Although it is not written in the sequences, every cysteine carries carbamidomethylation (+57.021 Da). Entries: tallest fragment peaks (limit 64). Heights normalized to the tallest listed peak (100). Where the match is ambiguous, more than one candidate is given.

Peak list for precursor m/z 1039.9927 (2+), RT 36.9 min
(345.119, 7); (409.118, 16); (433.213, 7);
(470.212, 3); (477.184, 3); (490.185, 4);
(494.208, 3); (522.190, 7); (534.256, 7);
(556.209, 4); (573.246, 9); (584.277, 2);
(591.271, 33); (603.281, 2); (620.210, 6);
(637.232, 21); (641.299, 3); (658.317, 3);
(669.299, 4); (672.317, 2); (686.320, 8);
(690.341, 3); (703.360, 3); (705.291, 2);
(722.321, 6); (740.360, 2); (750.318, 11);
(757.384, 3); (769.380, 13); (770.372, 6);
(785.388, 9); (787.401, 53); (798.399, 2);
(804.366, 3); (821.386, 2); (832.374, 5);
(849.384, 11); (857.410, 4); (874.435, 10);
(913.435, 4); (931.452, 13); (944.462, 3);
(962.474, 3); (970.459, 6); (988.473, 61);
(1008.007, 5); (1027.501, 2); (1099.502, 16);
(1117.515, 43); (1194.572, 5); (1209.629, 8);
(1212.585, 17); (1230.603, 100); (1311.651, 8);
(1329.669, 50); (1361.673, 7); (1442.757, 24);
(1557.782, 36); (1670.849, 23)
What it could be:
1. M(+15.99)NM(+15.99)LDLVLEGGSPVGTDNGK, probability 99%
Chemical formula: C85H143N23O33S2; Error: +2.3 ppm; Explained intensity: 86%; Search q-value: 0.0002; Neutral mass: 2077.971 Da; Order not fixed by the main ion series: M1-M3, T16-K20
Peak assignments:
534.256,y5
591.271,y6
690.341,y7
787.401,y8
874.435,y9
931.452,y10
988.473,y11
1117.515,y12
1230.603,y13
1329.669,y14
1442.757,y15
1557.782,y16
1670.849,y17
409.118,b3
637.232,b5
750.318,b6
849.384,b7
962.474,b8
769.380,y8-H2O
770.372,y8-NH3
857.410,y9-NH3
913.435,y10-H2O
970.459,y11-H2O
1099.502,y12-H2O
1212.585,y13-H2O
1311.651,y14-H2O
620.210,b5-NH3
686.320,b6-CH4SO
785.388,b7-CH4SO
832.374,b7-NH3
944.462,b8-H2O
722.321,a6

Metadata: The sample was taken from Arabidopsis thaliana. Protein cleavage by trypsin. MS used: Q Exactive.